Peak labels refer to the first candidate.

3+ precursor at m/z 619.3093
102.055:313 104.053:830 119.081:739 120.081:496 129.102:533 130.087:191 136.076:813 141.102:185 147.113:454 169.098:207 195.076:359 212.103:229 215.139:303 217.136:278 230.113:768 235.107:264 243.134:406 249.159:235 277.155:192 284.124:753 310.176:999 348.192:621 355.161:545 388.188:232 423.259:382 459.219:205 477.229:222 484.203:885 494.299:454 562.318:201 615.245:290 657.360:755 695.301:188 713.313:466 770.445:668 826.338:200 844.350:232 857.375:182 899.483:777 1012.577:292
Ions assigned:
| m/z | ion |
|---|---|
| 102.06 | imm. E |
| 104.05 | imm. M |
| 129.10 | y1-H2O |
| 130.09 | y1-NH3 |
| 136.08 | imm. Y |
| 141.10 | int. PA-CO |
| 147.11 | y1 |
| 169.10 | int. PA |
| 212.10 | b2-H2O |
| 215.14 | int. LE-CO |
| 230.11 | b2 |
| 235.11 | int. YA |
| 243.13 | int. LE |
| 249.16 | int. IY-CO |
| 277.16 | int. IY |
| 284.12 | int. PAD |
| 310.18 | y2 |
| 348.19 | int. IYA |
| 355.16 | int. PADA |
| 423.26 | y3 |
| 484.20 | int. PADAE |
| 494.30 | y4 |
| 615.25 | int. PADAEM |
| 657.36 | y5 |
| 695.30 | b7-H2O |
| 713.31 | b7 |
| 770.45 | y6 |
| 826.34 | b8-H2O |
| 844.35 | b8 |
| 899.48 | y7 |
| 1012.58 | y8 |
Proposed peptides: {"TQPADAEMLEIYALYK": "confident, 99%"}
Formula: C84H130N18O27S
Error: -0.7 ppm
Explained intensity: 83%
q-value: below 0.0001
Measured neutral mass: 1854.906 Da

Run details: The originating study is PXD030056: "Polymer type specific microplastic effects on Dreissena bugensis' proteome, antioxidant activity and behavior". The sample was prepared from Dreissena rostriformis bugensis. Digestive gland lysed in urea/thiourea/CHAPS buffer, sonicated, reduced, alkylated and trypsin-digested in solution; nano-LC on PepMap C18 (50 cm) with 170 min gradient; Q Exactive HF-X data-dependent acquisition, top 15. Recorded for this sample: material: digestive gland. Proteins were subjected to digestion with trypsin. The instrument in this experiment was Q Exactive HF-X.